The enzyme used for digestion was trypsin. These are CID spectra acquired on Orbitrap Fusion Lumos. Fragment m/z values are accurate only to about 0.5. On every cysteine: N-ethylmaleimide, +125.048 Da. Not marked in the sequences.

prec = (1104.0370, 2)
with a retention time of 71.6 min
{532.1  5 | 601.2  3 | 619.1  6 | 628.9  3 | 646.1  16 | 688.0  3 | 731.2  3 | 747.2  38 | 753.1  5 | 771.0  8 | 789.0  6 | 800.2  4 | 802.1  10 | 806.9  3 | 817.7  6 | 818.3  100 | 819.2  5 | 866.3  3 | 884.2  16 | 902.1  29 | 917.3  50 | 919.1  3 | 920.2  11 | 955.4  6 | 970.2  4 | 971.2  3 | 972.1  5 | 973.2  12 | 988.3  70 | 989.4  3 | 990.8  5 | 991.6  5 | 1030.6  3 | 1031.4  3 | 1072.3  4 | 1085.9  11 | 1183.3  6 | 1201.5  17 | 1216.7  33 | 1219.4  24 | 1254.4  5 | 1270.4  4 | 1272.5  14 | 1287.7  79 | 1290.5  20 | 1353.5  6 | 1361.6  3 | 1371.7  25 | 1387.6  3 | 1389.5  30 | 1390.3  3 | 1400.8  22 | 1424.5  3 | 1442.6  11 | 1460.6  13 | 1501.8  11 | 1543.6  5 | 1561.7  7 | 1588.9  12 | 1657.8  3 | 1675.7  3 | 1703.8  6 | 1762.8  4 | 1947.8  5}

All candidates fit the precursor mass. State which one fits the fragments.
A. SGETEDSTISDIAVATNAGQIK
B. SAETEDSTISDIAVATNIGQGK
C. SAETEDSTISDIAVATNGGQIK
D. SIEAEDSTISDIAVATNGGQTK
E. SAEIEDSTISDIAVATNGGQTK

A. The number of matched b and y ions is 16 for A, 0 for B, 2 for C, 1 for D and 1 for E.

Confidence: high
Fragment annotation: 1085.9: y11+ | 1287.7: y13+ | 1400.8: y14+ | 1501.8: y15+ | 1588.9: y16+ | 1703.8: y17+ | 917.3: y18++ | 619.1: b6+ | 920.2: b9+ | 1762.8: b18+ | 1947.8: b20+ | 955.4: y10-NH3+ | 1387.6: b14-H2O+